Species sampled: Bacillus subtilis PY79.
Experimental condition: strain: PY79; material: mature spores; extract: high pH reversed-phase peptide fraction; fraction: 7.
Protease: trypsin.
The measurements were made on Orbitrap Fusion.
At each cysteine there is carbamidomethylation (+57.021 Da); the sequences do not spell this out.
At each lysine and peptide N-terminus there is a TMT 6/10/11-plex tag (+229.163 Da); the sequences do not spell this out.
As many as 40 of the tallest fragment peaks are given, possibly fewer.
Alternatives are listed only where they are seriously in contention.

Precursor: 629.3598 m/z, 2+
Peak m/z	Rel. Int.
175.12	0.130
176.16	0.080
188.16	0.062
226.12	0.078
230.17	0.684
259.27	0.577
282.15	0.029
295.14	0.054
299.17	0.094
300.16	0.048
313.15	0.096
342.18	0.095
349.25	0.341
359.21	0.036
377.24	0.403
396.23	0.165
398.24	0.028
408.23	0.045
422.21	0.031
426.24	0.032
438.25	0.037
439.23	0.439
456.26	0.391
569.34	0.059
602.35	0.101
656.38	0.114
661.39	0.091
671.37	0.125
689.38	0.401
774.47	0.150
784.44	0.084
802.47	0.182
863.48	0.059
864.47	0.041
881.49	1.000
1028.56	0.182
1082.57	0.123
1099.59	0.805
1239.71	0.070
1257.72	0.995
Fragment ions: 175.12 = y1, 359.21 = y3, 456.26 = y4, 569.34 = y5, 656.38 = y6, 881.49 = y8, 377.24 = b1, 602.35 = b3, 689.38 = b4, 802.47 = b5, 342.18 = y3-NH3, 438.25 = y4-H2O, 439.23 = y4-NH3, 863.48 = y8-H2O, 864.47 = y8-NH3, 671.37 = b4-H2O, 349.25 = a1, 661.39 = a4, 774.47 = a5, 1257.72 = p, 226.12 = internal-PQ, 282.15 = internal-PPS, 295.14 = internal-PQS-H2O, 313.15 = internal-PQS, 426.24 = internal-PQSI, 230.17 = whole tag
Best candidate: FPQSIPPSR, 99%
PTMs: only the fixed ones
Molecular formula: C55[13C]4H93N14[15N]O15
Calculated monoisotopic mass: 1256.7080 Da
Precursor error: -2.4 ppm
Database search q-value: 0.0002
Source protein: Uncharacterized FAD-linked oxidoreductase YvdP (yvdP, O06997)
Residues whose order the peaks leave open: P2-Q3, P7-S8